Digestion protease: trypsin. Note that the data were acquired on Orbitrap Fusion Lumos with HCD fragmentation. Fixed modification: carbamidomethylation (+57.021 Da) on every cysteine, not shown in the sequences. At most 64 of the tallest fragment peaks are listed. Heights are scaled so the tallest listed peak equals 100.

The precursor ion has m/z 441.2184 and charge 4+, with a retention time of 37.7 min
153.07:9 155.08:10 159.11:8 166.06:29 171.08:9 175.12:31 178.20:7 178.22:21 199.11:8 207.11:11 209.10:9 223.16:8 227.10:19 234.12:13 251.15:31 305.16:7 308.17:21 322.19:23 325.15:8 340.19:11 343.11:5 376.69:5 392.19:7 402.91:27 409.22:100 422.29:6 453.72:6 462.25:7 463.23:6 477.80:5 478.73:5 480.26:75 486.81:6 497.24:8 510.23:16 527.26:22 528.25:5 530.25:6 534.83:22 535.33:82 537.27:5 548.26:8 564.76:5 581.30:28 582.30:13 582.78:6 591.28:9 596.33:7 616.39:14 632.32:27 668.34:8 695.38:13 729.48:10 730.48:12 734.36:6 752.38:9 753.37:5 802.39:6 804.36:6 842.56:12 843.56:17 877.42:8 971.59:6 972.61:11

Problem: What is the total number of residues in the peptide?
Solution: Number of residues: 16.

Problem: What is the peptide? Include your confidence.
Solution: {"VAHSDK(+114.04)PGSTSTASFR": "confident, 99%"}

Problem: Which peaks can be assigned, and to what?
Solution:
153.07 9 none
155.08 10 none
159.11 8 none
166.06 29 none
171.08 9 none
175.12 31 y1
178.20 7 none
178.22 21 none
199.11 8 none
207.11 11 none
209.10 9 none
223.16 8 none
227.10 19 none
234.12 13 none
251.15 31 none
305.16 7 y2-17
308.17 21 b3
322.19 23 y2
325.15 8 none
340.19 11 none
343.11 5 none
376.69 5 b6^2
392.19 7 y3-17
402.91 27 none
409.22 100 y3
422.29 6 none
453.72 6 b8^2
462.25 7 y4-18
463.23 6 y4-17
477.80 5 none
478.73 5 none
480.26 75 y4
486.81 6 none
497.24 8 b9^2
510.23 16 b5
527.26 22 none
528.25 5 none
530.25 6 none
534.83 22 none
535.33 82 none
537.27 5 none
548.26 8 none
564.76 5 none
581.30 28 y5
582.30 13 none
582.78 6 none
591.28 9 b11^2
596.33 7 none
616.39 14 none
632.32 27 none
668.34 8 y6
695.38 13 none
729.48 10 none
730.48 12 none
734.36 6 b6-18
752.38 9 b6
753.37 5 none
802.39 6 none
804.36 6 none
842.56 12 none
843.56 17 none
877.42 8 none
971.59 6 none
972.61 11 none